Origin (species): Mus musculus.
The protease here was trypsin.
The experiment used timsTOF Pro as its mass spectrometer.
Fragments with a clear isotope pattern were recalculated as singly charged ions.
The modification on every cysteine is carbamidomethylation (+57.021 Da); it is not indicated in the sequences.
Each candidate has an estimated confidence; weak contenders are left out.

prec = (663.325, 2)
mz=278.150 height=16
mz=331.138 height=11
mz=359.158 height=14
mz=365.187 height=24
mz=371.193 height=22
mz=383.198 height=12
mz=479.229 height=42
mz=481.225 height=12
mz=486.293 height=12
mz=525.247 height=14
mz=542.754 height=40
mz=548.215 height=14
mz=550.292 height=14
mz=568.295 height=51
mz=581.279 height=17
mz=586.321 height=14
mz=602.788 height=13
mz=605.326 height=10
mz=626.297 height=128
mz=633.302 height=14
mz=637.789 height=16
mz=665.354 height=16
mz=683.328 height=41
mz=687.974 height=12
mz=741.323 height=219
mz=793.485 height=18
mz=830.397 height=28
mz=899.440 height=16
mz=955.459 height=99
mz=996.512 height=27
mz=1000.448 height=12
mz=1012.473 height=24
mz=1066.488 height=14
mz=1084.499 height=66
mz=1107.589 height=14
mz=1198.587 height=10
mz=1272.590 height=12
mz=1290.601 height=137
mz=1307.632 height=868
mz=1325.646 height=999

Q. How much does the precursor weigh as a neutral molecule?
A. Subtract 1.00728 from the m/z and multiply the result by 2: 1324.635 Da.

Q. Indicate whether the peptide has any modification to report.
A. Yes, the peptide bears hydroxyisobutyrylation on K4.

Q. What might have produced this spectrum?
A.
  QLEK(+86.04)DFNSMK (90%)

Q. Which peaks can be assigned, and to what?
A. 1325.646 parent; 741.323 y6; 626.297 y5; 955.459 y7; 1084.499 y8; 568.295 b4-17; 479.229 y4; 683.328 b5-17; 542.754 y8^2; 830.397 b6-17; 365.187 y3; 371.193 b3; 278.150 y2; 1066.488 y8-18

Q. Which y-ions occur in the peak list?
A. y2, y3, y4, y5, y6, y7 and y8.

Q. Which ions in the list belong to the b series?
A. b3.